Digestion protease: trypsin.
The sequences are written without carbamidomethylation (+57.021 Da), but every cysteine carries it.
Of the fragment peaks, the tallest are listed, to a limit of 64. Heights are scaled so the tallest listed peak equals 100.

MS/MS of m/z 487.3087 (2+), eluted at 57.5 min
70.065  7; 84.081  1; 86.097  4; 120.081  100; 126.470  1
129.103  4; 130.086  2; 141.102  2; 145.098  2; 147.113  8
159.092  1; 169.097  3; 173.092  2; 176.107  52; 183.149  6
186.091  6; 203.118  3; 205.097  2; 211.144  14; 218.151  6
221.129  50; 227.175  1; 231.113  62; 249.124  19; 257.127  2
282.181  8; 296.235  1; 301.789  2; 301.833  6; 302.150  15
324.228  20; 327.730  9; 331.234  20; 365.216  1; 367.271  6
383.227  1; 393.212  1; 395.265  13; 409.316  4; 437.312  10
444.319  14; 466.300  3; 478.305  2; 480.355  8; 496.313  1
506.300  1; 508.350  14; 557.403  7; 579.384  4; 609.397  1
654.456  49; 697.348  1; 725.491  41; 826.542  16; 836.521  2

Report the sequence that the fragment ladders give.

Given a precursor m/z of 487.3087 and a charge of 2+, the neutral mass equals 972.603 Da.

The y series is read from the C-terminus and starts from water plus a proton (19.018):
y1 147.113: +128.095 = K
y2 218.151: +71.038 = A
y3 331.234: +113.083 = L/I
y4 444.319: +113.085 = L/I
y5 557.403: +113.084 = L/I
y6 654.456: +97.053 = P
y7 725.491: +71.035 = A
y8 826.542: +101.051 = T
Between the last y ion and the whole peptide (MH+): 147.07 = F

Match = FTAPLILAK, mass (calc.) = 972.601 Da. The steps do not tell L from I, so the letters chosen there are not shown by the ladders.

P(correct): 0.99
What each peak is: 147.11 is y1, 218.15 is y2, 331.23 is y3, 444.32 is y4, 557.40 is y5, 654.46 is y6, 327.73 is y6++, 725.49 is y7, 826.54 is y8, 249.12 is b2, 129.10 is y1-H2O, 130.09 is y1-NH3, 231.11 is b2-H2O, 302.15 is b3-H2O, 221.13 is a2, 478.31 is p-H2O++, 141.10 is internal AP-CO, 145.10 is internal TA-CO, 169.10 is internal AP, 173.09 is internal TA, 183.15 is internal PL-CO, 211.14 is internal PL, 227.18 is internal LI, 282.18 is internal APL, 324.23 is internal PLI, 383.23 is internal TAPL, 395.27 is internal APLI, 437.31 is internal PLIL, 508.35 is internal PLILA, 70.07 is immonium P, 84.08 is immonium K-NH3, 86.10 is immonium L/I, 120.08 is immonium F